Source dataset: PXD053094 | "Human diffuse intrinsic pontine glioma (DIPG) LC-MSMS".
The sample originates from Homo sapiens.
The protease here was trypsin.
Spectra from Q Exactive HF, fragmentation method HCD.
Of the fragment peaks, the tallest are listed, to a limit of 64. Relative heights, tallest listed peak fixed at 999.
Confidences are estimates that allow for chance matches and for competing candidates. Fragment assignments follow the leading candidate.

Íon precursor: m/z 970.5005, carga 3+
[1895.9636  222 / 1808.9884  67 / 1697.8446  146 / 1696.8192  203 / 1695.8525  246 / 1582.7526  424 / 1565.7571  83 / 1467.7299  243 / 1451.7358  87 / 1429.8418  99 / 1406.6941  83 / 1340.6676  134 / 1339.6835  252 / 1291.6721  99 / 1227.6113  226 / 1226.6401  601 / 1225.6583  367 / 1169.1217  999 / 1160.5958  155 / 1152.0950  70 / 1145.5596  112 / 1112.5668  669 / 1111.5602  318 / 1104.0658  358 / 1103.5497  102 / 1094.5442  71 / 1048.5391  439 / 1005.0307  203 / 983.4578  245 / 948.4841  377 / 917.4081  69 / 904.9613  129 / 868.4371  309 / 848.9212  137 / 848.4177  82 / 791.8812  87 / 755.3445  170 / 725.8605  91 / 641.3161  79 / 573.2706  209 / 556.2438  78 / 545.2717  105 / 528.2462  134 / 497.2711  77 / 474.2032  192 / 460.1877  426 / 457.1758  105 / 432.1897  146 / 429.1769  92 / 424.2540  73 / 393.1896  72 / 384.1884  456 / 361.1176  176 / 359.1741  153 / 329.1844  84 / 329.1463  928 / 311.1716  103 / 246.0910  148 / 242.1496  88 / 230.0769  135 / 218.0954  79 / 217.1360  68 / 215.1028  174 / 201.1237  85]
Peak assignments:
393.1896	y3 +SMR
641.3161	y5 +TF
755.3445	y6 +N
868.4371	y7 +I
983.4578	y8 +D
1111.5602	y9 +K
1339.6835	y11 +LD
1467.7299	y12 +Q
1582.7526	y13 +D
791.8812	y13^2+
1695.8525	y14 +L
848.4177	y14^2+
904.9613	y15^2+ +L
1895.9636	y16 +S
948.4841	y16^2+
1005.0307	y17^2+ +I
1048.5391	y18^2+ +S
1112.5668	y19^2+ +Q
1169.1217	y20^2+ +I
1225.6583	y21^2+ +I
215.1028	b2 +VD
329.1463	b3 +N
460.1877	b4 +M
573.2706	b5 +I
1094.5442	y9-17
725.8605	y12-17^2+
1565.7571	y13-17
1103.5497	y19-18^2+
1104.0658	y19-17^2+
1160.5958	y20-17^2+
556.2438	b5-17
432.1897	a4
201.1237	SI internal
218.0954	NM-28 internal
230.0769	DN internal
242.1496	IQ internal
246.0910	NM internal
311.1716	IQS-18 internal
329.1844	IQS internal
359.1741	NMI internal
361.1176	DNM internal
474.2032	DNMI internal
848.9212	y14^2+ iso1
Ranked matches:
1. VDNMIIQSISLLDQLDKDINTFSMR: 0.99
Modified residues: none | Molecular formula: C125H209N33O42S2 | Monoisotopic mass: 2908.4674 Da | Precursor error: +4.2 ppm | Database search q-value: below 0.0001 | Species: Homo sapiens | Observed mass: 2908.480 Da | Order not fixed by the main ion series: V1-D2, L15-D16, T21-F22, S23-R25